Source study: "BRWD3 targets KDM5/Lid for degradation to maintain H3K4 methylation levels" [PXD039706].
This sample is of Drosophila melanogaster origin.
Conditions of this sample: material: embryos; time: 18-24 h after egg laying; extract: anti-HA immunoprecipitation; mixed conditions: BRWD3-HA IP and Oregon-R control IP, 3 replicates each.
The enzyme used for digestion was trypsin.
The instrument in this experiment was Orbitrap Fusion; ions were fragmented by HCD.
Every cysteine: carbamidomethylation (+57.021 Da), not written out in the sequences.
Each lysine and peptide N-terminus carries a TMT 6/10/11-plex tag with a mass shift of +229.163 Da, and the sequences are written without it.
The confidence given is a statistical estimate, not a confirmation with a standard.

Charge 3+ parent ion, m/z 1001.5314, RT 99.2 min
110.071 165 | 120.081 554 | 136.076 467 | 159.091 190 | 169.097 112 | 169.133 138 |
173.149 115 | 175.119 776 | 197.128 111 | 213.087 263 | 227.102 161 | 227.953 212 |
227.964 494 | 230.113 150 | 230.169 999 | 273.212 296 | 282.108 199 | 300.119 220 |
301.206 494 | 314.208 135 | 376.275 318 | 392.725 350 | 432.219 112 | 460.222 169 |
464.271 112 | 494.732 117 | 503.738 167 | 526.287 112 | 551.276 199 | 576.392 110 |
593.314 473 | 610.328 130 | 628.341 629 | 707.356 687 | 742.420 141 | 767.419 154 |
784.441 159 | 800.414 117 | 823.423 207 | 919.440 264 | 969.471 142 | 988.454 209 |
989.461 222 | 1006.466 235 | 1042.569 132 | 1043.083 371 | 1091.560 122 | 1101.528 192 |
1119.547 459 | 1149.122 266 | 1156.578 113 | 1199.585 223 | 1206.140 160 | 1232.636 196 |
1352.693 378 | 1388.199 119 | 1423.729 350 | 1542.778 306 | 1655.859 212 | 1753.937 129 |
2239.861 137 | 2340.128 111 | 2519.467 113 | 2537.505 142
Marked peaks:
mz,ion
175.119,y1
432.219,y3
628.341,y5
784.441,y6
392.725,y6^2
1042.569,y18^2
301.206,b1
464.271,b2
593.314,b3
707.356,b4
919.440,b6
1006.466,b7
1119.547,b8
1232.636,b9
610.328,y5-18
767.419,y6-17
969.471,y8-17
1199.585,y10-17
1753.937,y15-17
988.454,b7-18
1101.528,b8-18
273.212,a1
1091.560,a8
169.133,int PV-28
197.128,int PV
213.087,int PD
230.113,int TQ
282.108,int PDS-18
300.119,int PDS
314.208,int SLL
526.287,int PDSLL
136.076,imm. Y
230.169,whole tag
989.461,b7-18 M+1
Putative peptide: AYENPDSLLVLTQIVMSDRPVQER
P(correct): 99%
Other contenders: none close
Modifications: only the fixed ones; Elemental formula: C128[13C]4H217N34[15N]O42S; Calculated mass: 3001.5746 Da; Precursor error: -0.7 ppm; Intensity explained: 61%; Bonds covered: 12 of 23; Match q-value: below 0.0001; Neutral mass: 3001.572 Da; Stretches of unproven order: P5-D6, V10-D18, P20-V21, Q22-E23